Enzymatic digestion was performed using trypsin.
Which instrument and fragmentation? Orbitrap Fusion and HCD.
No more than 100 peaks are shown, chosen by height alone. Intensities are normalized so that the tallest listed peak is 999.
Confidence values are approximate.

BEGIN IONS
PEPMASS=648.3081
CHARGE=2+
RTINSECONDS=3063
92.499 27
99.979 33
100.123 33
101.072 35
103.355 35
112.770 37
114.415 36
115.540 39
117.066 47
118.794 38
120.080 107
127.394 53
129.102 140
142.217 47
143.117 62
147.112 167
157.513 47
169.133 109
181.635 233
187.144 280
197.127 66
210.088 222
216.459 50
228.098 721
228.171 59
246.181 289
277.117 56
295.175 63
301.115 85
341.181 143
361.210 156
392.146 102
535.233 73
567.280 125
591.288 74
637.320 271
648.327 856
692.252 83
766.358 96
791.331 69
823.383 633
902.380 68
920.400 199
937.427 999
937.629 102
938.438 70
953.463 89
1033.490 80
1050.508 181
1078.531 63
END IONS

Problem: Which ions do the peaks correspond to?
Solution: 147.112 [y1], 246.181 [y2], 361.210 [y3], 637.320 [y5], 766.358 [y6], 823.383 [y7], 937.427 [y8], 1050.508 [y9], 129.102 [y1-18], 228.171 [y2-18], 920.400 [y8-17], 1033.490 [y9-17], 567.280 [y10-18^2+], 228.098 [b3-18], 341.181 [b4-18], 117.066 [a2], 277.117 [int EF], 301.115 [int NGE], 392.146 [int FED], 120.080 [imm F], 938.438 [y8 iso1]

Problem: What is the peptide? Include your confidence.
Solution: {"GSTLNGEFEDVK": "99%"}

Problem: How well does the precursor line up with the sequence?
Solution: From the calculated m/z, 648.3093, an error of -1.9 ppm follows.

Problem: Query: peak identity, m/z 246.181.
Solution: At m/z 246.181: y2, corresponding to the last 2 residues (VK), charge 1+.

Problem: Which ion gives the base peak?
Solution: The annotation at m/z 937.427 is y8, which stands for the last 8 residues (NGEFEDVK), charge 1+.

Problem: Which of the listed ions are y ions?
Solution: y1, y2, y3, y5, y6, y7, y8 and y9.